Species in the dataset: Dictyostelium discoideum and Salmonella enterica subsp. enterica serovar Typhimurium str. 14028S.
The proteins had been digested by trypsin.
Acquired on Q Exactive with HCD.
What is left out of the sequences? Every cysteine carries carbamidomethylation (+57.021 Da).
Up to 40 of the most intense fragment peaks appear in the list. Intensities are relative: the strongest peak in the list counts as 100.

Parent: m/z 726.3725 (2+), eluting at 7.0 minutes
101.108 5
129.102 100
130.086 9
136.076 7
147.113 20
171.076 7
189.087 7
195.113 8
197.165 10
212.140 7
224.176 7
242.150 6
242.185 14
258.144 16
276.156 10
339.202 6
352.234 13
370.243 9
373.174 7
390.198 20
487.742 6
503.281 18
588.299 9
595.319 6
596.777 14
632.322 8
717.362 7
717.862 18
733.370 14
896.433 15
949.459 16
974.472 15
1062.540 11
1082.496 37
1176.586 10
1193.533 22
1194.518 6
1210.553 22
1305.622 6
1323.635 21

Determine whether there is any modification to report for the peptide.
None.

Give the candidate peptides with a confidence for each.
{"KLQGEYTELNEK": "confident"}

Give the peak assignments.
101.108 a1+; 129.102 y1-H2O+; 130.086 y1-NH3+; 136.076 Imm-Y; 147.113 y1+; 224.176 b2-H2O+; 242.150 internal LQ; 242.185 b2+; 258.144 y2-H2O+; 276.156 y2+; 352.234 b3-H2O+; 370.243 b3+; 373.174 y3-NH3+; 390.198 y3+; 503.281 y4+; 596.777 y10-H2O++; 632.322 y5+; 717.362 parent-H2O++; 717.862 parent-NH3++; 733.370 y6+; 896.433 y7+; 949.459 b8+; 1062.540 b9+; 1082.496 y9+; 1176.586 b10+; 1193.533 y10-NH3+; 1210.553 y10+; 1305.622 b11+; 1323.635 y11+

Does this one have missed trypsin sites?
1, located after K1.

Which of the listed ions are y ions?
y1, y2, y3, y4, y5, y6, y7, y9, y10 and y11.